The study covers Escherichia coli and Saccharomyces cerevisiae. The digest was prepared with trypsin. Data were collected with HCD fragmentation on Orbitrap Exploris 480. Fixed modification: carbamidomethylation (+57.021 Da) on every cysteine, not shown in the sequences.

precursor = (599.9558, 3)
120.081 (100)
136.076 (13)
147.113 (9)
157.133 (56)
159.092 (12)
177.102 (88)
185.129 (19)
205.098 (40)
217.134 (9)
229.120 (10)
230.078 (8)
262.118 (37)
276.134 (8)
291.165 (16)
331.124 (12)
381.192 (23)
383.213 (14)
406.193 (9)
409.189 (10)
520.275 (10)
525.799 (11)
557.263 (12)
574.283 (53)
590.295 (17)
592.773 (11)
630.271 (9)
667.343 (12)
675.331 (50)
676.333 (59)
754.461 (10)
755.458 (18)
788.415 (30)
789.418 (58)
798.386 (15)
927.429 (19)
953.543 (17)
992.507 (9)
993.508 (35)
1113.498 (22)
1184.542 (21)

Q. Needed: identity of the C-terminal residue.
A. Arginine (R)

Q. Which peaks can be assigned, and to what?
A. 383.213 -> y3 +HAR | 520.275 -> y4 +H | 667.343 -> y5 +F | 798.386 -> y6 +M | 927.429 -> y7 +E | 1113.498 -> y8 +W | 557.263 -> y8++ | 1184.542 -> y9 +A | 592.773 -> y9++ | 185.129 -> b2 +AL | 157.133 -> a2 | 331.124 -> internal TDN | 120.081 -> F immonium | 159.092 -> W immonium

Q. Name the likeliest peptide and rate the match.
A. ALTDNVAWEMFHHAR (prob. 99%)

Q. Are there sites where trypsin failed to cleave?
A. No missed cleavages.